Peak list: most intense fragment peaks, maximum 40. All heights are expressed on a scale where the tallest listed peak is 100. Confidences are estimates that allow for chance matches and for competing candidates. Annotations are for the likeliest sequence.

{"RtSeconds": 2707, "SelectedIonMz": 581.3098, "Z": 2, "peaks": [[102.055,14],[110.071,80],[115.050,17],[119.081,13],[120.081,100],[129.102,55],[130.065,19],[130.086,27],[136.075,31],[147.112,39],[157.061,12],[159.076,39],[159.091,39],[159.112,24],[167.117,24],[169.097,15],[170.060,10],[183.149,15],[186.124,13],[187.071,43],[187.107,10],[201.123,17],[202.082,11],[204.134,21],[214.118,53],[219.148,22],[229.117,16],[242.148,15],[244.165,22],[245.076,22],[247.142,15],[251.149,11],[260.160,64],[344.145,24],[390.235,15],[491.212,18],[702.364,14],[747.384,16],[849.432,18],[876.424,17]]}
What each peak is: 147.112 = y1 +K; 260.160 = y2 +P(ox); 702.364 = y6; 849.432 = y7 +F; 115.050 = b2 +GG; 214.118 = b3 +V; 129.102 = y1-H2O; 130.086 = y1-NH3; 242.148 = y2-H2O; 186.124 = a3; 344.145 = int(VDE); 491.212 = int(FVDE); 102.055 = E immonium; 120.081 = F immonium
Top candidate: GGVVFVDEVP(ox)K [more likely than not]

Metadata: Digested with trypsin. Instrument: Q Exactive, HCD.